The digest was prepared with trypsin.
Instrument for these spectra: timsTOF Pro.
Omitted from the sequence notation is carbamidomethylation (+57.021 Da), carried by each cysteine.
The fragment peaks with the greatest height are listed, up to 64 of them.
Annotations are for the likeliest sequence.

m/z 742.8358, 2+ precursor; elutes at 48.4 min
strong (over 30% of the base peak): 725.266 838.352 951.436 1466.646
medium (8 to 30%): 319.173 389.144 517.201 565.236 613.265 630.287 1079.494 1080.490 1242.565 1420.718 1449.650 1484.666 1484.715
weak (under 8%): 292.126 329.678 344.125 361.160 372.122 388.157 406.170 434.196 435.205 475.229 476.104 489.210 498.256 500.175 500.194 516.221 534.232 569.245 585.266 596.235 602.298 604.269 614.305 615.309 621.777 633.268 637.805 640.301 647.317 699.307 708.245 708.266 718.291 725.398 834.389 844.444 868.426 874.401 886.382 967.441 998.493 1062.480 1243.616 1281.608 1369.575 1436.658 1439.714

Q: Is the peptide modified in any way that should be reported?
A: No, there is none to report.

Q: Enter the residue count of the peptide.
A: The peptide is 12 residues long.

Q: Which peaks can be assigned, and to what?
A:
292.13 int(YQ)
319.17 y3
388.16 b3-H2O
389.14 b3-NH3
406.17 b3
434.20 y4
516.22 b4-H2O
517.20 b4-NH3
534.23 b4
565.24 y5
613.27 y10-NH3++
621.78 y10++
630.29 b5-NH3
647.32 b5
708.25 y6-NH3
725.27 y6
838.35 y7
951.44 y8
1062.48 y9-NH3
1079.49 y9
1242.57 y10
1484.67 prec

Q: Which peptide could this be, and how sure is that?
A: QNYQLLCMDGSR
Chance of being right: 99%

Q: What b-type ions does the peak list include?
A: b3, b4 and b5.

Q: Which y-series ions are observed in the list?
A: y3, y4, y5, y6, y7, y8, y9 and y10.